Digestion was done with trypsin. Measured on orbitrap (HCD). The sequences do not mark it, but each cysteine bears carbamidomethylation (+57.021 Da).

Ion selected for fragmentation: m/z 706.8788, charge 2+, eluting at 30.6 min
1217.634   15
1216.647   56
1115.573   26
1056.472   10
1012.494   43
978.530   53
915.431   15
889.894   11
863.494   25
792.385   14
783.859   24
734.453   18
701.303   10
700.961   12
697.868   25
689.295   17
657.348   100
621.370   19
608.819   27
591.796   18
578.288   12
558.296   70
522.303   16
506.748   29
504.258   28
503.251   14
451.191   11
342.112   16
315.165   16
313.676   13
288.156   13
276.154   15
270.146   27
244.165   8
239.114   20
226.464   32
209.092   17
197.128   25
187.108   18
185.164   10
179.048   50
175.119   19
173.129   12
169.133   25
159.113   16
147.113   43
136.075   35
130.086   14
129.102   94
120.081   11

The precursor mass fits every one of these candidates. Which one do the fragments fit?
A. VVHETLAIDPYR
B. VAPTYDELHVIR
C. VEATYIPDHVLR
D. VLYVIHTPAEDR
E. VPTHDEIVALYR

E fits best. Match counts for b and y ions: 4 for A, 2 for B, 2 for C, 2 for D and 13 for E.

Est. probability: 0.99
Matched peaks:
ion	m/z
imm. Y	136.075
a2	169.133
y1	175.119
b2	197.128
internal TH	239.114
internal PTHD	451.191
y4	522.303
y9++	558.296
y10++	608.819
y5	621.370
y11++	657.348
precursor-H2O++	697.868
y6	734.453
b7	792.385
y7	863.494
y8	978.530
y9	1115.573
y10	1216.647